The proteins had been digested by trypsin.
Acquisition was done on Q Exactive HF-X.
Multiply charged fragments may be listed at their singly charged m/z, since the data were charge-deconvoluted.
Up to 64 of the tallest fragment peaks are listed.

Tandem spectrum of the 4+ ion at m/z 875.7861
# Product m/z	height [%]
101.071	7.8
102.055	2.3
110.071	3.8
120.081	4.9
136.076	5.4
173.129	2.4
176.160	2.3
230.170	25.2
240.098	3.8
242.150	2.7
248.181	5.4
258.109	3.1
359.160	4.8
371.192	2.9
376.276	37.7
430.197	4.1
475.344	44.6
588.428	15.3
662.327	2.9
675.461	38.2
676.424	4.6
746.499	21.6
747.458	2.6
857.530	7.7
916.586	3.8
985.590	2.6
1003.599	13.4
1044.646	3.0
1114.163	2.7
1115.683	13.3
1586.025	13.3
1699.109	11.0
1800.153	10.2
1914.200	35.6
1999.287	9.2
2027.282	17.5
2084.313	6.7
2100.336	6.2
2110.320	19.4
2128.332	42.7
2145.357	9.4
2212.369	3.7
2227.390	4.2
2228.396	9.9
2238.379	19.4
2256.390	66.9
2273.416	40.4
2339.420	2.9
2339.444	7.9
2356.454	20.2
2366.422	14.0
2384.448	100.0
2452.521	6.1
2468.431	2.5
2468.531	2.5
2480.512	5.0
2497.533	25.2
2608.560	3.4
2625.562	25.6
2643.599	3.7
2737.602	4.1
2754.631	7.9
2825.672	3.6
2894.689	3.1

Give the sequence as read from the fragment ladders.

The 4+ precursor ion, m/z 875.7861, has neutral mass 3499.115 Da.

y series, read from the C-terminus, beginning at water plus a proton (19.018):
y1 376.276: +357.258 = K(+229.16)
y2 475.344: +99.068 = V
y3 588.428: +113.084 = L/I
y4 675.461: +87.033 = S
y5 746.499: +71.038 = A
y7 1003.599: +257.100 = a gap that may be A + W, or C(+57.02) + P, or E + Q (this step gives no order)
The whole peptide (MH+) lies 2496.52 above the last y ion, matching an unresolved gap

We read the b series from the N-terminus, starting from a proton (1.007):
b? 916.586: +915.579 = an unresolved gap
b? 1044.646: +128.060 = Q
b? 1115.683: +71.037 = A
b? 1586.025: +470.342 = a gap that may be K(+229.16) + L/I (this step gives no order)
b? 1699.109: +113.084 = L/I
b? 1800.153: +101.044 = T
b? 1914.200: +114.047 = N
b? 2027.282: +113.082 = L/I
b? 2128.332: +101.050 = T
b? 2256.390: +128.058 = Q
b? 2384.448: +128.058 = Q
b? 2497.533: +113.085 = L/I
b? 2754.631: +257.098 = a gap that may be A + W, or C(+57.02) + P, or E + Q (this step gives no order)
b? 2825.672: +71.041 = A

Combined: [915.579 Da]QA[470.342 Da]LTNLTQQL[257.098 Da]ASLVK[TMT6plex]. These steps give only the mass of each gap. Any L could be I.

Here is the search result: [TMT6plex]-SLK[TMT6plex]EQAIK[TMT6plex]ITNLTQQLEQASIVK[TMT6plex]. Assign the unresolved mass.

The gap of 915.579 is [TMT6plex]-SLK[TMT6plex]E, calculated 915.580.
The gap of 470.342 is IK[TMT6plex], calculated 470.342.
The gap of 257.098 is EQ, calculated 257.101.
Its calculated mass is 3499.116 Da, and the precursor gives 3499.115.

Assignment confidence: confident, 99%
Ions assigned: 101.071 = Imm-Q, 102.055 = Imm-E, 230.170 = cleaved tag, 240.098 = internal EQ-H2O, 242.150 = internal QL, 258.109 = internal EQ, 371.192 = internal QLE, 376.276 = y1, 475.344 = y2, 588.428 = y3, 675.461 = y4, 746.499 = y5, 857.530 = y6-NH3, 916.586 = b4, 985.590 = y7-H2O, 1003.599 = y7, 1044.646 = b5, 1115.683 = b6, 1586.025 = b8, 1699.109 = b9, 1800.153 = b10, 1914.200 = b11, 1999.287 = a12, 2027.282 = b12, 2100.336 = a13, 2110.320 = b13-H2O, 2128.332 = b13, 2228.396 = a14, 2238.379 = b14-H2O, 2256.390 = b14, 2356.454 = a15, 2366.422 = b15-H2O, 2384.448 = b15, 2480.512 = b16-NH3, 2497.533 = b16, 2608.560 = b17-H2O, 2737.602 = b18-NH3, 2754.631 = b18, 2825.672 = b19, 2894.689 = b20-H2O